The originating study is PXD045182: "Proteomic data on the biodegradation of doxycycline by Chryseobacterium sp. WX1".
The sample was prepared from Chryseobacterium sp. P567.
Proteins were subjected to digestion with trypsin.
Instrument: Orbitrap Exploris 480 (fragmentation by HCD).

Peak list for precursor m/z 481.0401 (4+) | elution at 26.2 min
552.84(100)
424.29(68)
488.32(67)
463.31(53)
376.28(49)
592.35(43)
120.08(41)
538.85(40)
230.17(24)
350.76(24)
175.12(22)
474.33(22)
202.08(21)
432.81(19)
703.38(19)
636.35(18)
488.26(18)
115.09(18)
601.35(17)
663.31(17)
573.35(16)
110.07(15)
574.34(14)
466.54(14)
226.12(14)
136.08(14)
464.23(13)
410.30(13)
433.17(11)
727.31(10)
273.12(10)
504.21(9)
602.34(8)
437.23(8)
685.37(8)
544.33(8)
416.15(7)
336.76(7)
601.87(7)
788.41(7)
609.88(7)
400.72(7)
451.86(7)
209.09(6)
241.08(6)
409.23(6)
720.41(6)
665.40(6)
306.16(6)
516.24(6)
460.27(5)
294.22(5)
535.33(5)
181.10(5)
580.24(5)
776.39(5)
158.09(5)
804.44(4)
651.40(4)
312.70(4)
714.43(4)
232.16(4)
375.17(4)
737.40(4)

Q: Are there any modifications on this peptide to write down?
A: The answer is yes: a TMT 6/10/11-plex tag on the N-terminus, a TMT 6/10/11-plex tag on K1 and a TMT 6/10/11-plex tag on K10.

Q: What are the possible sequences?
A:
* [+229.1629]-K[+229.1629]LFQEPQESK[+229.1629] [0.99]

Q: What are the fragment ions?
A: 376.28 y1; 463.31 y2; 232.16 y2^2+; 592.35 y3; 720.41 y4; 409.23 y5^2+; 306.16 y8^4+; 294.22 b1^2+; 350.76 b2^2+; 424.29 b3^2+; 488.32 b4^2+; 552.84 b5^2+; 665.40 b7^2+; 574.34 y3-H2O; 703.38 y4-NH3; 400.72 y5-NH3^2+; 544.33 b5-NH3^2+; 226.12 int(PQ); 120.08 imm(F); 230.17 whole tag